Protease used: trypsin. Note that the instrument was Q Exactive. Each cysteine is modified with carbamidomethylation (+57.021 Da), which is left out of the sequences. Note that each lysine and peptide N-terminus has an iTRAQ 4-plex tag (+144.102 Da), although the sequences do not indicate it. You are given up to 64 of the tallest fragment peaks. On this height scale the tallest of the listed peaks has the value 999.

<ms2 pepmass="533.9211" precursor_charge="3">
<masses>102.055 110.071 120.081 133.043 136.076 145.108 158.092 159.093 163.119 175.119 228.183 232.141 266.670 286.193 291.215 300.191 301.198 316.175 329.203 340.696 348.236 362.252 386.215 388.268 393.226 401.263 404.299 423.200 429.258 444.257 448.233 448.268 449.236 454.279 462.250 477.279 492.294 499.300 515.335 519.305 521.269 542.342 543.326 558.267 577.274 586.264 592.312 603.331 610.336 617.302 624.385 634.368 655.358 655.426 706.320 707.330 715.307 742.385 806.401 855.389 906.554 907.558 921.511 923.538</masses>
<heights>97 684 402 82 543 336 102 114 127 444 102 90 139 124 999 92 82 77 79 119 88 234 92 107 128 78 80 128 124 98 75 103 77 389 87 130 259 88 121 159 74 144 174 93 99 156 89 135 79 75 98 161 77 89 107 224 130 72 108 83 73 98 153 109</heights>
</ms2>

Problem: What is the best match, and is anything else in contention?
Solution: DYYECTGIYK
Chance of being right: 90%
Other possibilities: nothing close

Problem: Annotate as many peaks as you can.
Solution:
- 291.215: y1
- 136.076: immonium Y
- 454.279: y2
- 145.108: intact tag
- 586.264: b3
- 715.307: b4
- 423.200: b2
- 624.385: y4
- 102.055: immonium E
- 558.267: a3
- 232.141: a1
- 133.043: immonium C(cam)

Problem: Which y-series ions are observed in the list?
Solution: y1, y2 and y4.

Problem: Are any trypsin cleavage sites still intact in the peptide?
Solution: None.